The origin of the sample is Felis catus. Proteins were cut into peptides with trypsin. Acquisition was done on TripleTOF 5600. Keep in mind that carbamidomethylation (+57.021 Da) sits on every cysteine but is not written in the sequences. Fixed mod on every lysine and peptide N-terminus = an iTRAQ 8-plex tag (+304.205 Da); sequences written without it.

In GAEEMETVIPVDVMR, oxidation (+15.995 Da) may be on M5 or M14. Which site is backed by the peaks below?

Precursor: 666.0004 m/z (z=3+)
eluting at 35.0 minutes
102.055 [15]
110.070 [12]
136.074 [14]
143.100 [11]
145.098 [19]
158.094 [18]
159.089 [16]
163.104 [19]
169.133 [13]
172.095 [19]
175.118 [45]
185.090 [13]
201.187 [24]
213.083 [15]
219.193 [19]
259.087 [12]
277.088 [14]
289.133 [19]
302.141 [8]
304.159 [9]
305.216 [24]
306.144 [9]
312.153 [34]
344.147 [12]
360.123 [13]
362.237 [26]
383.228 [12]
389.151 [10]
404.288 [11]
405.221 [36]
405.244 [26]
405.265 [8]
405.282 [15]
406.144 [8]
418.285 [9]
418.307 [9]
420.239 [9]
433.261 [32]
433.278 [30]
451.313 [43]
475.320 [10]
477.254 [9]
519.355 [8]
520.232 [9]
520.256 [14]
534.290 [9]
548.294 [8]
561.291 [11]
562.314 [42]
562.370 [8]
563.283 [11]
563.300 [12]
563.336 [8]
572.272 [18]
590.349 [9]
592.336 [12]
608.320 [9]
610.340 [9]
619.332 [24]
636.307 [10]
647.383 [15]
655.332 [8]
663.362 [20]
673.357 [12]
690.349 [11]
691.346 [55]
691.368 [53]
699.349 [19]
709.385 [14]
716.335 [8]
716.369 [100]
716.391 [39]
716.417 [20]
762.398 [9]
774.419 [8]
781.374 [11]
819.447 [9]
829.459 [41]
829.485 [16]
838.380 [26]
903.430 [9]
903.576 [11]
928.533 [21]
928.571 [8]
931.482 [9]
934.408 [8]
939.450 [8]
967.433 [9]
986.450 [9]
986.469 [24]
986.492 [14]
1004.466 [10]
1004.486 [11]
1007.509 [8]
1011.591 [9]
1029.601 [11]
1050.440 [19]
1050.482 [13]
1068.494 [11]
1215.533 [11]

The site turns out to be M5: GAEEM[Oxidation]ETVIPVDVMR. Localization to M5 is in line with y_3 at 405.221, y_6 at 716.369 and y_7 at 829.459; localization to M14 is not.

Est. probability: 99%
Assignments: y_1 at 175.118 | y_3 at 405.221 | y_4 at 520.256 | y_5 at 619.332 | y_6 at 716.369 | y_7 at 829.459 | y_8 at 928.533 | b_1 at 362.237 | b_2 at 433.278 | b_3 at 562.314 | b_4 at 691.346 | b_5 at 838.380 | b_6 at 967.433 | b_7 at 1068.494 | y_1-NH3 at 158.094 | y_2-NH3 at 289.133 | y_6-NH3 at 699.349 | b_4-H2O at 673.357 | b_6-CH4SO at 903.430 | b_7-CH4SO at 1004.486 | b_7-H2O at 1050.482 | a_2 at 405.282 | a_4 at 663.362 | int(PVD) at 312.153 | immonium E at 102.055